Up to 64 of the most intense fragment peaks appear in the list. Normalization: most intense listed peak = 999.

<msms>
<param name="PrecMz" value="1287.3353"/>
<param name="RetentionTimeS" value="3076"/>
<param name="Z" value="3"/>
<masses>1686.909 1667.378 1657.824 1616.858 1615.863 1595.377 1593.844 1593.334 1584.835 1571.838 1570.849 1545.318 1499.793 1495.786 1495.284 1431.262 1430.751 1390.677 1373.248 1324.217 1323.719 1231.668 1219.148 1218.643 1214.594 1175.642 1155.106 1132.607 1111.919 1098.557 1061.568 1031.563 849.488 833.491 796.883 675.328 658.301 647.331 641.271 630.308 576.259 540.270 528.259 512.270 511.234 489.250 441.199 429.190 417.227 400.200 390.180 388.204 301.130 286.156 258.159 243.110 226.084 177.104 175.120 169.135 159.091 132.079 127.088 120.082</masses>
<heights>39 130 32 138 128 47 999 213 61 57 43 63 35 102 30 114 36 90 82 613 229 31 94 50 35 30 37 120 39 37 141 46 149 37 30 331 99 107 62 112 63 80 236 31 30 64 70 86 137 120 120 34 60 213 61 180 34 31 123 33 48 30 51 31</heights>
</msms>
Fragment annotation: F immonium 120.082; W immonium 159.091; y(1)+ 175.120; a(2)+ 258.159; b(2)+ 286.156; internal-NQF 390.180; b(3)+ 400.200; internal-WNQ 429.190; internal-PVED 441.199; b(4)-NH3+ 511.234; b(4)+ 528.259; internal-PVEDV 540.270; internal-WNQF 576.259; a(5)+ 647.331; b(5)-NH3+ 658.301; b(5)+ 675.328; y(7)+ 849.488; y(9)+ 1061.568; y(10)+ 1132.607; b(10)+ 1214.594; y(23)++ 1218.643; y(23)++ M+1 1219.148; y(11)+ 1231.668; y(25)++ 1323.719; y(25)++ M+1 1324.217; y(26)++ 1373.248; y(27)++ 1430.751; y(27)++ M+1 1431.262; y(28)++ 1495.284; y(28)++ M+1 1495.786; y(30)-NH3++ 1584.835; y(30)++ 1593.334; y(14)+ 1615.863; y(14)+ M+1 1616.858; y(15)+ 1686.909
Proposed peptides: {"VWNQFPVEDVPIGALTNGVHAPTWVAPDIGLLYDR": "90%"}
Matched intensity: 62%
Bonds covered: 16 of 34
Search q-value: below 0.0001
Protein: glycogen phosphorylase (DVU_2349, Q729K1)
Species: Nitratidesulfovibrio vulgaris

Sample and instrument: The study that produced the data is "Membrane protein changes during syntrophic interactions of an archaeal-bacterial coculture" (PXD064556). Organisms in this study: Nitratidesulfovibrio vulgaris str. Hildenborough and Methanococcus maripaludis S2. Sample details: material: whole cells; medium: CCMA medium, anaerobic, 37 °C; time: stationary phase. Proteins were subjected to digestion with trypsin. Which instrument and fragmentation? Orbitrap Exploris 480 and HCD.